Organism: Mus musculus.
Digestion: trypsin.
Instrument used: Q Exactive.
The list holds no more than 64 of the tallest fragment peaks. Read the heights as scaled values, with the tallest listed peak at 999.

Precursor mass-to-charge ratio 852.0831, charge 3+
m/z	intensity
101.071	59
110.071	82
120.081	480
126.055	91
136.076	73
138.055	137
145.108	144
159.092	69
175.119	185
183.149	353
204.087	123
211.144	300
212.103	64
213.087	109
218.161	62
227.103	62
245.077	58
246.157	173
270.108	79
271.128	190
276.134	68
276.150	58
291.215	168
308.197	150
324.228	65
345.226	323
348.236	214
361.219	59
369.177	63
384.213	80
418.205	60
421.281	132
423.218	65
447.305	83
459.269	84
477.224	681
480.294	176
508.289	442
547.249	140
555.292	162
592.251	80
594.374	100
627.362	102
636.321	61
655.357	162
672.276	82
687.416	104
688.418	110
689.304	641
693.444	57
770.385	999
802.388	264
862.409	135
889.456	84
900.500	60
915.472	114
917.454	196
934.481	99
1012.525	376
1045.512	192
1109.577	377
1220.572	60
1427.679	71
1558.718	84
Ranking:
- [iTRAQ4plex]-TVYFDFQVGDEPPILPDMGNR (99%)
Monoisotopic mass: 2553.2332 Da
Matched intensity: 74%
Bonds covered: 15 of 20
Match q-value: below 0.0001
Protein match: Transmembrane emp24 domain-containing protein 3 (Tmed3, Q78IS1)
Species: Mus musculus
Neutral mass: 2553.227 Da
Fragment ions:
ion	m/z
immonium Q	101.071
immonium F	120.081
immonium Y	136.076
cleaved tag	145.108
y1	175.119
internal PI-CO	183.149
internal PI	211.144
internal PD	213.087
a1	218.161
internal EP	227.103
internal DE	245.077
b1	246.157
internal FQ	276.134
internal PPI	308.197
internal PIL	324.228
b2	345.226
internal PPIL	421.281
y4	477.224
a3	480.294
b3	508.289
y10 2+	555.292
y5	592.251
a4	627.362
b4	655.357
y6-NH3	672.276
y6	689.304
b5	770.385
y7	802.388
a6	889.456
y8	915.472
b6	917.454
y9	1012.525
b7	1045.512
y10	1109.577